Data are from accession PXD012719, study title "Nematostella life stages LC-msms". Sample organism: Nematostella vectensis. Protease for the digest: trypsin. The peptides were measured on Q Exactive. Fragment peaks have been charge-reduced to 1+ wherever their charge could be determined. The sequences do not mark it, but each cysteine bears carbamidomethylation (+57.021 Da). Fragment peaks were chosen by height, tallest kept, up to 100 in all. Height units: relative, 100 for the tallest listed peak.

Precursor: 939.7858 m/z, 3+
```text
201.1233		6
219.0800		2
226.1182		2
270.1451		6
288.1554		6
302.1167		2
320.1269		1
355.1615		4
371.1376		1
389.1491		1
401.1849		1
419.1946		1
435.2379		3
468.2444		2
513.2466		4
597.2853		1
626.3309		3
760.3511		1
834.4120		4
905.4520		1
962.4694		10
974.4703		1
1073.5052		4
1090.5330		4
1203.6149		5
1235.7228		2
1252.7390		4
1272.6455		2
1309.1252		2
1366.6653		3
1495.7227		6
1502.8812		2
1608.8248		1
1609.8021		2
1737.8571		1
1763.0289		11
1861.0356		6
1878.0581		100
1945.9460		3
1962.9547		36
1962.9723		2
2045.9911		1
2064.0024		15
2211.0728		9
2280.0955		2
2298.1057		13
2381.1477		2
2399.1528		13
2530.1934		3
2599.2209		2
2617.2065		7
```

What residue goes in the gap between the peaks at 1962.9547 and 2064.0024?
The difference is 101.0477, which corresponds to threonine (T), residue mass 101.0477.

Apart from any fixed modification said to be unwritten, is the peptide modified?
No modification to report.

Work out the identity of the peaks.
mz,ion
435.2379,y3 +CKK
834.4120,y7
905.4520,y8 +A
962.4694,y9 +G
1090.5330,y10 +Q
1203.6149,y11 +L
1366.6653,y12 +Y
1495.7227,y13 +E
1737.8571,y15 +EI
1962.9547,y17 +PQ
2064.0024,y18 +T
2211.0728,y19 +F
2298.1057,y20 +S
2399.1528,y21 +T
2530.1934,y22 +M
2617.2065,y23 +S
1309.1252,y23++
201.1233,b2 +SI
288.1554,b3 +S
419.1946,b4 +M
1073.5052,y10-NH3
1945.9460,y17-NH3
2045.9911,y18-H2O
2280.0955,y20-H2O
2381.1477,y21-H2O
2599.2209,y23-H2O
270.1451,b3-H2O
401.1849,b4-H2O
219.0800,int(SM)
226.1182,int(PQ)
302.1167,int(SMT-H2O)
320.1269,int(SMT)
355.1615,int(PQE)
371.1376,int(EVC-H2O)
389.1491,int(EVC)
468.2444,int(PQEI)
597.2853,int(PQEIE)
760.3511,int(PQEIEY)

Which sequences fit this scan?
SISMTSFTPQEIEYLQGAGNEVCKK
Match confidence: firm, 99%

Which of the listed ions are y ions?
y3, y7, y8, y9, y10, y11, y12, y13, y15, y17, y18, y19, y20, y21, y22 and y23.

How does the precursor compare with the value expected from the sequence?
Referenced to the computed m/z of 939.7860, the error is -0.2 ppm.

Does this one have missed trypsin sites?
1 in total, after K24.

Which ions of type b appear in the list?
b2, b3 and b4.